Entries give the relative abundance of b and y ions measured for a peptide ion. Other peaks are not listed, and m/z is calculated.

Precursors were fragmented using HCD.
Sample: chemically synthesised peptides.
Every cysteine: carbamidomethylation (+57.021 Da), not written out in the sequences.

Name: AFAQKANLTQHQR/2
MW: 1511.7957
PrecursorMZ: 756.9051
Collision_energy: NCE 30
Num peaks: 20
175.12 59 y1
219.11 370 b2
290.15 169 b3
303.18 162 y2
418.21 72 b4
440.24 152 y3
548.30 262 y9^2+
568.30 154 y4
612.33 141 y10^2+
617.34 173 b6
647.85 362 y11^2+
669.34 316 y5
721.39 47 y12^2+
782.43 174 y6
844.47 54 b8
896.47 446 y7
967.51 999 y8
1095.60 503 y9
1223.66 49 y10
1294.70 52 y11

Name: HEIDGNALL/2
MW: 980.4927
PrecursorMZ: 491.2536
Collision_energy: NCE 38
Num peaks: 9
132.10 428 y1
245.19 153 y2
267.11 551 b2
369.16 46 b7^2+
380.19 384 b3
495.22 188 b4
552.24 251 b5
666.28 999 b6
737.32 599 b7

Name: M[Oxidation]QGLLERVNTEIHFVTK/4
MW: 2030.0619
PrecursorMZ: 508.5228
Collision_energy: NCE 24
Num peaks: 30
147.11 56 y1
248.16 13 y2
276.10 174 b2
316.18 69 y5^2+
333.12 28 b3
347.23 29 y3
372.72 215 y6^2+
446.21 20 b4
448.59 48 y11^3+
472.26 17 b8^2+
487.77 61 y8^2+
491.60 313 y12^3+
494.30 124 y4
513.26 83 b13^3+
529.29 235 y13^3+
544.79 19 y9^2+
562.29 33 b14^3+
566.99 140 y14^3+
579.80 27 b10^2+
586.00 999 y15^3+
594.32 15 y10^2+
595.31 38 b15^3+
628.68 88 y16^3+
628.99 122 b16^3+
631.36 71 y5
644.32 108 b11^2+
700.86 24 b12^2+
736.90 41 y12^2+
744.44 36 y6
793.44 65 y13^2+

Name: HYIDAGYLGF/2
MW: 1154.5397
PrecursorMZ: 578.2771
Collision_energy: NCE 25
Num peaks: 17
166.09 435 y1
223.11 620 y2
301.13 30 b2
329.15 10 b6^2+
336.19 139 y3
410.68 61 b7^2+
414.21 23 b3
467.23 70 b8^2+
495.74 34 b9^2+
499.26 8 y4
529.24 29 b4
600.28 29 b5
627.31 4 y6
657.30 306 b6
820.36 999 b7
933.45 537 b8
990.47 277 b9

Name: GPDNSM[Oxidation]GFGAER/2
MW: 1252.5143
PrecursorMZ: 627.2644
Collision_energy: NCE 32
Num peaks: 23
155.08 280 b2
175.12 226 y1
270.11 378 b3
304.16 136 y2
375.20 94 y3
384.15 180 b4
392.18 14 y7^2+
432.22 597 y4
435.69 15 y8^2+
471.18 61 b5
492.71 19 y9^2+
579.29 227 y5
598.75 234 y11^2+
636.31 999 y6
675.24 6 b7
783.35 329 y7
822.31 9 b8
870.38 334 y8
879.33 5 b9
950.37 12 b10
984.42 209 y9
1079.41 3 b11
1099.45 216 y10

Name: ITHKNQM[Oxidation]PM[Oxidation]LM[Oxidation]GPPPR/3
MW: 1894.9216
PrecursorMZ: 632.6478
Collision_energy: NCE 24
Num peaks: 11
175.12 103 y1
215.14 151 b2
435.22 238 b7^2+
514.26 999 y9^2+
523.30 240 y5
613.80 212 b10^2+
687.32 270 b11^2+
772.87 165 y13^2+
783.42 153 y7
841.40 202 y14^2+
869.43 210 b7

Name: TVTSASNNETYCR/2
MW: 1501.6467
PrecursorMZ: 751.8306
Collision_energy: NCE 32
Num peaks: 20
175.12 117 y1
201.12 739 b2
302.17 161 b3
335.15 144 y2
389.20 21 b4
460.24 20 b5
478.70 18 y7^2+
498.21 208 y3
522.21 26 y8^2+
557.73 24 y9^2+
599.26 379 y4
601.25 13 y10^2+
651.77 28 y11^2+
728.30 212 y5
842.35 280 y6
956.39 345 y7
1043.42 999 y8
1114.46 457 y9
1201.49 539 y10
1302.54 890 y11

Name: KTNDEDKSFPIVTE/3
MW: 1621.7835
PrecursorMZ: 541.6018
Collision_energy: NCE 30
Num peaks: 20
148.06 542 y1
230.15 12 b2
249.11 999 y2
344.19 9 b3
348.18 31 y3
459.22 41 b4
459.71 12 b8^2+
533.25 161 b9^2+
558.31 13 y5
581.77 111 b10^2+
588.26 31 b5
638.31 408 b11^2+
687.85 295 b12^2+
703.29 64 b6
738.37 42 b13^2+
831.38 53 b7
918.42 19 b8
1065.48 53 b9
1164.58 38 y10
1275.62 8 b11

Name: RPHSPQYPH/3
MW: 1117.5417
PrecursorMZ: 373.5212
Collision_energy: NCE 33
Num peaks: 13
156.08 999 y1
196.11 189 b3^2+
239.63 36 b4^2+
253.13 626 y2
254.16 535 b2
321.16 153 y5^2+
352.19 91 b6^2+
391.22 274 b3
416.19 119 y3
478.25 142 b4
544.25 31 y4
641.30 69 y5
703.36 104 b6

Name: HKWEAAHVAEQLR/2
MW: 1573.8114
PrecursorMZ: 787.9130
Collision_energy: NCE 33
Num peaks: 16
175.12 189 y1
266.16 457 b2
416.26 64 y3
452.24 147 b3
581.28 45 b4
616.34 204 y5
655.34 254 y11^2+
715.41 130 y6
719.38 407 y12^2+
852.47 216 y7
860.42 57 b7
923.51 136 y8
994.54 292 y9
1123.59 385 y10
1309.66 999 y11
1437.76 75 y12

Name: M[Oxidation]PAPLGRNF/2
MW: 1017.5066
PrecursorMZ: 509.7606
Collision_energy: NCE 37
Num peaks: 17
166.09 45 y1
245.10 403 b2
280.13 17 y2
303.67 3 y5^2+
316.13 216 b3
352.20 194 y6^2+
370.20 3 b7^2+
387.72 8 y7^2+
413.19 5 b4
436.23 24 y3
436.24 24 y8^2+
493.25 168 y4
526.27 2 b5
606.34 144 y5
703.39 999 y6
774.43 202 y7
871.48 169 y8

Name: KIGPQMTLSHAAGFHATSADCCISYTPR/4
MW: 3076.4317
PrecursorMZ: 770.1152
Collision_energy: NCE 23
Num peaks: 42
175.12 43 y1
272.17 131 y2
312.16 27 y5^2+
368.70 25 y6^2+
373.22 145 y3
448.72 45 y7^2+
526.27 84 b15^3+
528.73 80 y8^2+
536.28 227 y4
547.29 80 b10^2+
549.95 49 b16^3+
582.81 92 b11^2+
583.63 112 b17^3+
612.65 73 b18^3+
618.33 67 b12^2+
623.31 999 y5
636.32 44 b19^3+
674.67 184 b20^3+
720.38 31 b14^2+
728.01 183 b21^3+
736.40 314 y6
781.35 145 b22^3+
788.91 53 b15^2+
819.05 51 b23^3+
824.42 28 b16^2+
848.06 35 b24^3+
874.95 35 b17^2+
896.43 212 y7
946.09 133 y26^3+
953.98 39 b19^2+
956.52 37 b9
957.42 90 y17^2+
968.45 30 b27^3+
983.79 35 y27^3+
992.94 80 y18^2+
1011.50 147 b20^2+
1056.46 67 y8
1091.51 108 b21^2+
1171.49 145 y9
1171.53 145 b22^2+
1329.56 40 y11
1430.60 36 y12